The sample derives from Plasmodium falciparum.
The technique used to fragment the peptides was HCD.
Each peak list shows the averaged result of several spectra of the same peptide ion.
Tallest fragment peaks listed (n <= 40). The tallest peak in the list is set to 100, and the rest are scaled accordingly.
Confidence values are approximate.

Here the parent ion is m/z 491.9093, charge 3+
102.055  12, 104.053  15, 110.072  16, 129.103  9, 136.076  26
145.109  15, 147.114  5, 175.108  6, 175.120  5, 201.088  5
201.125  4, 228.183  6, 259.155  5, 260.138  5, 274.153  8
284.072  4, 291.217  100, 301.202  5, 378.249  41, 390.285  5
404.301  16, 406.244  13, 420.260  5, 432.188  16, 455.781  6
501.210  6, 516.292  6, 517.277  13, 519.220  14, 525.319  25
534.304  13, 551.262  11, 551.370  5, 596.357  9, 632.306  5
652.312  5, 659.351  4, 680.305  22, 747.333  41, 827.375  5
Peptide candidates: {"(itraq4)-DGDSIDMAFSK(itraq4)": "near certain"}
Mods: an iTRAQ 4-plex tag on the N-terminus and an iTRAQ 4-plex tag on K11; Intensity explained: 55%; Bond coverage: 9 of 10
Ions assigned:
291.217  y1
378.249  y2
525.319  y3
596.357  y4
260.138  b1
432.188  b3
519.220  b4
632.306  b5
747.333  b6
501.210  b4-H2O
201.125  internal SI
104.053  imm(M)
145.109  whole tag